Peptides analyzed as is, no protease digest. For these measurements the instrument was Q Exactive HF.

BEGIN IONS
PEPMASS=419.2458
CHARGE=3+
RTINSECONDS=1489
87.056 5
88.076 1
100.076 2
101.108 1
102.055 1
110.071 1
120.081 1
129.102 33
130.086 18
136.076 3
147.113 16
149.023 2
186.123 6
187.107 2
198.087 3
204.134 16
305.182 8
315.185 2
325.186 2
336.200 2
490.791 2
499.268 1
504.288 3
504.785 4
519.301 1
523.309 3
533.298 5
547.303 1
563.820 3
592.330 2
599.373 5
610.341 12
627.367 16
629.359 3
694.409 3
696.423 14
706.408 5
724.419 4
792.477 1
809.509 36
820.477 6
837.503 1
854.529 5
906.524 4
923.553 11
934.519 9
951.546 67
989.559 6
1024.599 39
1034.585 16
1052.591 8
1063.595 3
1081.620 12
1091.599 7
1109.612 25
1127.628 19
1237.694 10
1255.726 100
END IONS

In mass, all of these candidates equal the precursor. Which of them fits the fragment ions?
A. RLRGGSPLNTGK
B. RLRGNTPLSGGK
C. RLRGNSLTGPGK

Choose A, RLRGGSPLNTGK.

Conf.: firm
Assignments: 87.056 is imm N, 101.108 is imm K, 129.102 is y(1)-H2O, 130.086 is y(1)-NH3, 147.113 is y(1), 186.123 is y(2)-H2O, 187.107 is y(2)-NH3, 204.134 is y(2), 305.182 is y(3), 315.185 is y(6)^2, 325.186 is internal-PLN, 523.309 is b(5)-NH3, 599.373 is a(6), 610.341 is b(6)-NH3, 627.367 is b(6), 629.359 is y(6), 696.423 is a(7), 706.408 is b(7)-H2O, 724.419 is b(7), 809.509 is a(8), 820.477 is b(8)-NH3, 837.503 is b(8), 923.553 is a(9), 934.519 is b(9)-NH3, 951.546 is b(9), 1024.599 is a(10), 1034.585 is b(10)-H2O, 1052.591 is b(10), 1081.620 is a(11), 1091.599 is b(11)-H2O, 1109.612 is b(11), 1255.726 is precursor